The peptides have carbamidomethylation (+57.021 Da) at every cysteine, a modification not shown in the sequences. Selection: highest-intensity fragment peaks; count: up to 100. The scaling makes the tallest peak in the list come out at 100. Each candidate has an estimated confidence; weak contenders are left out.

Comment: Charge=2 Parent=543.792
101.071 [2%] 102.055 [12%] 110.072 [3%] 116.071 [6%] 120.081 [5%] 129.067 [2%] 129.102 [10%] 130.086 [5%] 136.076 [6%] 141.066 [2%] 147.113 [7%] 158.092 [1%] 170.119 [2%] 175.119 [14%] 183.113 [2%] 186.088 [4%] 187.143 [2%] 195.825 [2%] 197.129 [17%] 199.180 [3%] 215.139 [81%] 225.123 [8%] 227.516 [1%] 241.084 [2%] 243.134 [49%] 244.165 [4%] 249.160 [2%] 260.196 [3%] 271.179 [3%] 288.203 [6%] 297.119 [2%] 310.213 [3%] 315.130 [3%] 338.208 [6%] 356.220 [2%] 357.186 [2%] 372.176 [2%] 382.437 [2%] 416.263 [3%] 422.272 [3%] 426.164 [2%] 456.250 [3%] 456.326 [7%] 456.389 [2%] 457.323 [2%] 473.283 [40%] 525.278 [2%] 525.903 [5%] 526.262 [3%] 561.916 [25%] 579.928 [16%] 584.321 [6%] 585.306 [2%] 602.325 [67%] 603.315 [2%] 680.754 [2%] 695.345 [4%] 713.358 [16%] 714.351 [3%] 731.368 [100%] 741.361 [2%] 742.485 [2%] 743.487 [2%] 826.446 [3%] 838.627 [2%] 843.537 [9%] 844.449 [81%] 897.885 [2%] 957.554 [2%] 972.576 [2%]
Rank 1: ELLEEGQLR, high
Chemical formula: C46H79N13O17
Source protein: Cytochrome c oxidase subunit 2 (COX2, P00410)
Species: Saccharomyces cerevisiae
Neutral mass: 1085.569 Da
Labelled peaks:
mz,ion
175.119,y1
288.203,y2
416.263,y3
473.283,y4
602.325,y5
731.368,y6
844.449,y7
243.134,b2
356.220,b3
158.092,y1-NH3
271.179,y2-NH3
713.358,y6-H2O
357.186,y6-H2O 2+
826.446,y7-H2O
225.123,b2-H2O
338.208,b3-H2O
102.055,a1
215.139,a2
186.088,internal-GQ
297.119,internal-EGQ-H2O
315.130,internal-EGQ
372.176,internal-LEE
101.071,Imm-Q

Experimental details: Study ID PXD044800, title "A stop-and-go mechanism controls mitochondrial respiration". Source species: Saccharomyces cerevisiae. Experimental condition: material: mitochondria. enzyme=trypsin. The instrument was Orbitrap Exploris 480.